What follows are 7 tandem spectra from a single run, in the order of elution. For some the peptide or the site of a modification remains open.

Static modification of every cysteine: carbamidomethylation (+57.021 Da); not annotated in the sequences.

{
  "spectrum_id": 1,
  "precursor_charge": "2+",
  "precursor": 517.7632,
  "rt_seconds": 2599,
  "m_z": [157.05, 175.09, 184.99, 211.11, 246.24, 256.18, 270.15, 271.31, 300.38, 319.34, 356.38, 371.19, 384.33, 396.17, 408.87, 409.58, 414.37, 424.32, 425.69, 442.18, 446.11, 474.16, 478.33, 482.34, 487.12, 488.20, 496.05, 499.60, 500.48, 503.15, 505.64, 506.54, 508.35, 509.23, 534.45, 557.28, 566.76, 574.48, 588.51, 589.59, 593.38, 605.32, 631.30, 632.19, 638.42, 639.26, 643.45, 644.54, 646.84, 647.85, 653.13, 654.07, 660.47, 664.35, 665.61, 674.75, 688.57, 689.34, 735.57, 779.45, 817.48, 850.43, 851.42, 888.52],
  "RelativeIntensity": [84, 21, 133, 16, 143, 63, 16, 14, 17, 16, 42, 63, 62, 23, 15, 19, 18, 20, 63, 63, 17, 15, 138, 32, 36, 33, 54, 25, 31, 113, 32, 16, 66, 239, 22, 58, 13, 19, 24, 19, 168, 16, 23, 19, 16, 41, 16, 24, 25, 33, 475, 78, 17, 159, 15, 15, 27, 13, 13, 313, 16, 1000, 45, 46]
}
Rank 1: ALADADPYAK
Confidence in the match: 99%
Calculated mass: 1033.5080 Da
Peak identities: {"a2": 157.05, "b2": 184.99, "b3": 256.18, "b4": 371.19, "b5-H2O": 424.32, "y8++": 425.69, "b5": 442.18, "y4": 478.33, "y9++": 482.34, "b6": 557.28, "y5": 593.38, "y6": 664.35, "y7": 779.45, "y8": 850.43, "y8 13C": 851.42, "b9": 888.52}

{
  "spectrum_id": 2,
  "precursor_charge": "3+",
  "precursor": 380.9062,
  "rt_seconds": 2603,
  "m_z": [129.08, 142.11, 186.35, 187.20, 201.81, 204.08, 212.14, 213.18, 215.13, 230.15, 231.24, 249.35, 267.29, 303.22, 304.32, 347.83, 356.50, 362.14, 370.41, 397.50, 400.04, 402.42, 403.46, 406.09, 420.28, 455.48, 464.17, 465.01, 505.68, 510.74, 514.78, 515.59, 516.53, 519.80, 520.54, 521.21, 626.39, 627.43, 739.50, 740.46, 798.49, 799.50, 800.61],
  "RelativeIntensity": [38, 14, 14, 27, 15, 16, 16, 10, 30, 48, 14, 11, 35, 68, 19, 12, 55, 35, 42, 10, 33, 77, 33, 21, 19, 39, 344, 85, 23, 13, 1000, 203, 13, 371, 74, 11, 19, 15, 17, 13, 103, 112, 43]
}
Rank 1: ITKPGEIVVGK
Confidence in the match: 70%
Alternatives: LTKPGEIVVGK 30%
Peak identities (top candidate): {"y1-H2O": 129.08, "b2": 215.13, "y3": 303.22, "b7++": 370.41, "y8++": 400.04, "y4": 402.42, "y9++": 464.17, "y10++": 514.78, "y8": 798.49}

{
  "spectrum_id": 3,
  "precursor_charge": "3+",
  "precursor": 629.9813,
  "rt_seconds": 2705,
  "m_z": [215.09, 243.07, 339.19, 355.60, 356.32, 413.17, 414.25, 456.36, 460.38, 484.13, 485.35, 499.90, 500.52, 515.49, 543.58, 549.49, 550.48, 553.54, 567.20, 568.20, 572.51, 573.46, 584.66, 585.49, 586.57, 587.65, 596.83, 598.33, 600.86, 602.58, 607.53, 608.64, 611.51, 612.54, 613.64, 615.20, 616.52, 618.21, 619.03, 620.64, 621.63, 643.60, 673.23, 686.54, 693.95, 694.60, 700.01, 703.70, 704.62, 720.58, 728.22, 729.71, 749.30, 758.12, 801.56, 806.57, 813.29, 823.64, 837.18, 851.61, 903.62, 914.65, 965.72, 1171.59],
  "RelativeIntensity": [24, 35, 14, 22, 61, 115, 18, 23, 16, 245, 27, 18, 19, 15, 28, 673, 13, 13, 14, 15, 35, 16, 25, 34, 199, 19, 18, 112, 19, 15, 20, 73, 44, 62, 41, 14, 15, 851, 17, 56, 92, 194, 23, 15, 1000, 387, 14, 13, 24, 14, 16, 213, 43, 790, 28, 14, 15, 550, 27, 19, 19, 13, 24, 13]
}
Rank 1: EIMGATNPANADEGTIRK
Confidence in the match: 90%
Calculated mass: 1886.9156 Da; Source protein: Nucleoside diphosphate kinase (ndk, B5ZWZ6); Location: 88-105; Organism: Rhizobium leguminosarum
Peak identities: {"a2": 215.09, "b2": 243.07, "b4-H2O": 413.17, "b4-H2O 13C": 414.25, "b5-H2O": 484.13, "y16+++": 549.49, "y11++": 586.57, "y12++": 643.60, "y13++": 693.95, "y14++": 729.71, "y15++": 758.12, "y7-NH3": 801.56, "y16++": 823.64}

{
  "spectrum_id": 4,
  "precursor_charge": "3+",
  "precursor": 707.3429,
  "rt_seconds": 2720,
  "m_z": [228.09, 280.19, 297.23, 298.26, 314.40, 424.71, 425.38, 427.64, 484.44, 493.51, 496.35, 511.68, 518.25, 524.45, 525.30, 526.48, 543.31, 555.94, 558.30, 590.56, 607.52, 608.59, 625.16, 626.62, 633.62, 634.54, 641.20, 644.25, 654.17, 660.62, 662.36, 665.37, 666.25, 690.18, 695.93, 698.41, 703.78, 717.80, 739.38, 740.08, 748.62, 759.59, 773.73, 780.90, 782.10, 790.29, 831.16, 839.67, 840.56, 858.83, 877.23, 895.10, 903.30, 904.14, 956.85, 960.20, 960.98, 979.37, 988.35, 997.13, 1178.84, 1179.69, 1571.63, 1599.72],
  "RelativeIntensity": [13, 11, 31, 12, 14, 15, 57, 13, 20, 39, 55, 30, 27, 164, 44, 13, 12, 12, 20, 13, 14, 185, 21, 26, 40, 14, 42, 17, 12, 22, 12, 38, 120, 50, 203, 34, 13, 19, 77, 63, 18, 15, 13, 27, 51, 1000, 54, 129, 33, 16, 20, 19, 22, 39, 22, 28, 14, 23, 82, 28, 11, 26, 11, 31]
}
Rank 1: EGQQVTFDTEPDRMGKGPK
Confidence in the match: 90%
Calculated mass: 2119.0004 Da; Source protein: Cold-shock protein (E0H31_01505, A0A1Q8H705); Location: 45-63; Organism: Rhizobium leguminosarum
Peak identities: {"b3-H2O": 297.23, "y9-H2O++": 484.44, "b5-H2O": 524.45, "y11++": 608.59, "b6-H2O": 625.16, "b12-H2O++": 665.37, "y12++": 666.25, "y13++": 739.38, "y14-H2O++": 780.90, "b7 or y14++": 790.29, "y15++": 839.67, "y16++": 903.30, "b9-H2O": 988.35}

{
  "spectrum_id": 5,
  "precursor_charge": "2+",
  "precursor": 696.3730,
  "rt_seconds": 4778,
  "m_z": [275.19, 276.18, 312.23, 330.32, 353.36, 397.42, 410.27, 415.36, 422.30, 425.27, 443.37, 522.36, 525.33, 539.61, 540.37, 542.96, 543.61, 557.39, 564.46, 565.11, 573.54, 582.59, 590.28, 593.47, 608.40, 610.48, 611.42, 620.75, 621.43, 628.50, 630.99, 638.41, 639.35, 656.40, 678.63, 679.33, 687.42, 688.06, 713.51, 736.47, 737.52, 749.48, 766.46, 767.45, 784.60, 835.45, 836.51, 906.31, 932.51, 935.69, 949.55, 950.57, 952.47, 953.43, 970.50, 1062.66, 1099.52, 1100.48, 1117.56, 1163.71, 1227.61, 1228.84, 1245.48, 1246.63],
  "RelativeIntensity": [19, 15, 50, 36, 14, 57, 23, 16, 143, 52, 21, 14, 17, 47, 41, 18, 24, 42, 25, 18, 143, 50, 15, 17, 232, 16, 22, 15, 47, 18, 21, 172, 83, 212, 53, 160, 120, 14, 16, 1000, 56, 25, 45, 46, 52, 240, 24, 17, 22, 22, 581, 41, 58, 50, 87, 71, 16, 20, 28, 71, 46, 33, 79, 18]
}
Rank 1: IDTINVGAWFQK
Confidence in the match: 99%
Calculated mass: 1390.7245 Da; Source protein: Pyrophosphate--fructose 6-phosphate 1-phosphotransferase (pfp, A0A8I2H277); Location: 295-306; Organism: Rhizobium leguminosarum
Peak identities: {"y2": 275.19, "b3-H2O": 312.23, "b3": 330.32, "y3": 422.30, "b4-H2O": 425.27, "b4": 443.37, "b5": 557.39, "y10-H2O++": 573.54, "y10++": 582.59, "y4": 608.40, "b6-H2O": 638.41, "b6": 656.40, "y5": 679.33, "prec-H2O++": 687.42, "y6": 736.47, "y6 13C": 737.52, "b8-H2O": 766.46, "b8-NH3": 767.45, "b8": 784.60, "y7": 835.45, "y7 13C": 836.51, "y8-NH3": 932.51, "y8": 949.55, "y8 13C": 950.57, "b9-H2O": 952.47, "b9": 970.50, "y9": 1062.66, "b10": 1117.56, "y10": 1163.71, "b11-H2O": 1227.61}

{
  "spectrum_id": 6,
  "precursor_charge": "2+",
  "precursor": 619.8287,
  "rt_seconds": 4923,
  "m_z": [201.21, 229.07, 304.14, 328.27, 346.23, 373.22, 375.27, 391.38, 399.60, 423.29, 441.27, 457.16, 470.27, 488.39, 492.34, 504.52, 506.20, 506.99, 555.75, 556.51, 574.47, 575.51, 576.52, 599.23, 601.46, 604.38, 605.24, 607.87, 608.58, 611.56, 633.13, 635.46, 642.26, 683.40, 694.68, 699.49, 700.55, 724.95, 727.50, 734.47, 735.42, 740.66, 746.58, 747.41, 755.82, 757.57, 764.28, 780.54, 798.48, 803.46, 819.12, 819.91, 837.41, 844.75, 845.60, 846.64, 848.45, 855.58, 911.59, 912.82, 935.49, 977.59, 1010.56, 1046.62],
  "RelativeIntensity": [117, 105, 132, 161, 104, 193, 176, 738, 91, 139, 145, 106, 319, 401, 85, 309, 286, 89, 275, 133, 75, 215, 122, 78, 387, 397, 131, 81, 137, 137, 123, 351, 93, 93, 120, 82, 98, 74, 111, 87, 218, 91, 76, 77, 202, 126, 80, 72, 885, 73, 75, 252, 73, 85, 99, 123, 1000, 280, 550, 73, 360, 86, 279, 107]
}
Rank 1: DIVLYMLSER
Confidence in the match: 99%
Calculated mass: 1237.6377 Da; Source protein: Uncharacterized protein (GGE66_006866, A0A7W6YVV6); Location: 89-98; Organism: Rhizobium leguminosarum
Peak identities: {"a2": 201.21, "b2": 229.07, "y2": 304.14, "b3": 328.27, "y3-H2O": 373.22, "y3": 391.38, "b4-H2O": 423.29, "b4": 441.27, "y4": 504.52, "b5": 604.38, "b5 13C": 605.24, "y5": 635.46, "b6": 735.42, "y6-H2O": 780.54, "y6": 798.48, "b7": 848.45, "y7": 911.59, "b8": 935.49, "y8": 1010.56, "b9-H2O": 1046.62}

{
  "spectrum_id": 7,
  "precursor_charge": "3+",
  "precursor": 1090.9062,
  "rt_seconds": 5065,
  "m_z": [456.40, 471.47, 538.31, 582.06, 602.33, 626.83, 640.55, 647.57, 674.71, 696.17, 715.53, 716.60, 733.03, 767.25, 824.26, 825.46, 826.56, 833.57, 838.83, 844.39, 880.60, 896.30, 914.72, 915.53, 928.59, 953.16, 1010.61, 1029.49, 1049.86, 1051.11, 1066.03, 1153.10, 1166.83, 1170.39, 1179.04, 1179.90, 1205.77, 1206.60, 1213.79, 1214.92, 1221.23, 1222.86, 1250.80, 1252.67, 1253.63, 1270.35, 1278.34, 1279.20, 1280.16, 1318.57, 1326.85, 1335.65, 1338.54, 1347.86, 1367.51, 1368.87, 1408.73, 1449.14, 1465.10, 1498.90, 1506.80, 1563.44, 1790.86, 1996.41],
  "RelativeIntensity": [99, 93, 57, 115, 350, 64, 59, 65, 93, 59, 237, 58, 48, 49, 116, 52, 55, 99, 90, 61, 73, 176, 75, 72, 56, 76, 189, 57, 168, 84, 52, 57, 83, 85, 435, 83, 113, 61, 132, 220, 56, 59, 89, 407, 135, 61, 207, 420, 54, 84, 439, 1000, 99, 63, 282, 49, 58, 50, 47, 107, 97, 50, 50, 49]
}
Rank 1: VGTLEIHQSELDLAVANLDPQLAQLPDDQK
Confidence in the match: 90%
Calculated mass: 3269.6780 Da
Peak identities: {"y5": 602.33, "y11++": 626.83, "y6": 715.53, "y6 13C": 716.60, "y15++": 833.57, "b16++": 838.83, "b17++": 896.30, "b20-H2O++": 1049.86, "b22-H2O++": 1170.39, "b22++": 1179.04, "b23-H2O++": 1205.77, "b23++": 1214.92, "y11": 1252.67, "y11 13C": 1253.63, "b25++": 1335.65, "y12": 1367.51, "b28++": 1498.90, "b14": 1506.80, "b17": 1790.86}

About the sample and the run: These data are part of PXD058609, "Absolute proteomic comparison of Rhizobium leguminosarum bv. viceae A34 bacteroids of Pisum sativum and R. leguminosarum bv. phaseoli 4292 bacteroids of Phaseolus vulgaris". Bacteroids purified from nodules, proteins acetone-precipitated, reduced, alkylated, digested with trypsin/Lys-C, spiked with Hi3 Phos B standard; nanoACQUITY UPLC 100 min gradient, LTQ-Orbitrap. Conditions of this sample: material: root nodule bacteroids. Protease used: trypsin. MS2 spectra: CID, acquired on LTQ Orbitrap. The fragment scans are low resolution (about ±0.5 m/z).